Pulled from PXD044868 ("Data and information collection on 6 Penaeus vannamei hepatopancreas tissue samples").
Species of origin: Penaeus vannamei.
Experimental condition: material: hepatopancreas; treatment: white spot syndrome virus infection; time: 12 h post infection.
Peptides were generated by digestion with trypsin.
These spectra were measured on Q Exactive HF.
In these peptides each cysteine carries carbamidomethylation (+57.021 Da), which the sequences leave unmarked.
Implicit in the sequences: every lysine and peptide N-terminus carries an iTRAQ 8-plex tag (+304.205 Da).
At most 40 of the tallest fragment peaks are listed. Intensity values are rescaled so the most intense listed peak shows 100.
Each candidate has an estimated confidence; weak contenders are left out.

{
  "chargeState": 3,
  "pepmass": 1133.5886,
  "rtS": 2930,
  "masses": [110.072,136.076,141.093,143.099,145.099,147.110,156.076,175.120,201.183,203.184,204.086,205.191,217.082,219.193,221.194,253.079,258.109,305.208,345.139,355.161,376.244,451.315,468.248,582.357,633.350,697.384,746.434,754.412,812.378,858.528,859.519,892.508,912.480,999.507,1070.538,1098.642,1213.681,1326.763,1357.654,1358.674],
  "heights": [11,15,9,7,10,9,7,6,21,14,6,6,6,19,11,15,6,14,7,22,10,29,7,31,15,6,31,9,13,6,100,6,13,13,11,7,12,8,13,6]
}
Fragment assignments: [(217.082, "SE internal"), (258.109, "EQ internal"), (345.139, "SEQ internal"), (355.161, "PAAD internal"), (376.244, "b1+"), (451.315, "y1+"), (468.248, "PAADL internal"), (582.357, "y2+"), (633.350, "b3+"), (746.434, "b4+"), (859.519, "b5+"), (1098.642, "b8+"), (1213.681, "b9+"), (1326.763, "b10+")]
Proposed peptides:
#1 AEQIIPAADLSEQISTAGTEASGTGNMK | good, 90%
Modified residues: only the fixed ones
Formula: C129[13C]14H240N38[15N]2O52S
Calculated mass: 3397.7496 Da
Error: -1.7 ppm
Backbone bonds with an ion: 9 of 27
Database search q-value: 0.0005
Specificity: one end was not made by the enzyme
Stretches of unproven order: E2-Q3, P6-A8, S11-N26